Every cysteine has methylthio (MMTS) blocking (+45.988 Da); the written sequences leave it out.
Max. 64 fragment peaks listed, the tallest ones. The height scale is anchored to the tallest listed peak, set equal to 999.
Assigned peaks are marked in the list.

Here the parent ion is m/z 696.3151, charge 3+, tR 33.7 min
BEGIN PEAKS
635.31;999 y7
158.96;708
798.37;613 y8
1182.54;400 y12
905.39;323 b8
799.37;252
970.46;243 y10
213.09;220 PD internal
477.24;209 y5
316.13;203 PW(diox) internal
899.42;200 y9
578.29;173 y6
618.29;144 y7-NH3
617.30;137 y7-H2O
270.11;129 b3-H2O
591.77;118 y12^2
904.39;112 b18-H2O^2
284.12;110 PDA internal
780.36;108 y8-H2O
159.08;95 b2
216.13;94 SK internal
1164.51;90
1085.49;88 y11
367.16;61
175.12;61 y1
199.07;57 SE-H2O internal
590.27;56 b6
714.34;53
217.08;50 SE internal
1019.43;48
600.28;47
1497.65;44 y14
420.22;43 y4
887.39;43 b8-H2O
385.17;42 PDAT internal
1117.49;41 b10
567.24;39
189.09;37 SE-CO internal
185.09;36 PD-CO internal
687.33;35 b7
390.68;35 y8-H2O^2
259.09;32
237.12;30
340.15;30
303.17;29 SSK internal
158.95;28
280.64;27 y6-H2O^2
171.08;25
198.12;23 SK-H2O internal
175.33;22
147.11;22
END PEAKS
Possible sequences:
1. ASESSKPW(diox)PDATYGTGSASR - fairly confident, 90%
Modifications: dioxidation on W8
Theoretical neutral mass: 2085.9239 Da
Matched intensity: 78%
Bonds covered: 13 of 19
Organism: Homo sapiens
Order not shown by the fragments: A1-S2, E3-K6, S17-S19

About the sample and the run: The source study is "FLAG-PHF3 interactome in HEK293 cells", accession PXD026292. Species: Homo sapiens. Sample details: strain: HEK293T; material: cells (anti-FLAG immunoprecipitate); time: 48 h after transfection; extract: glycine eluate, trypsin digest. enzyme=trypsin. For these measurements the instrument was Q Exactive and fragmentation was done by HCD.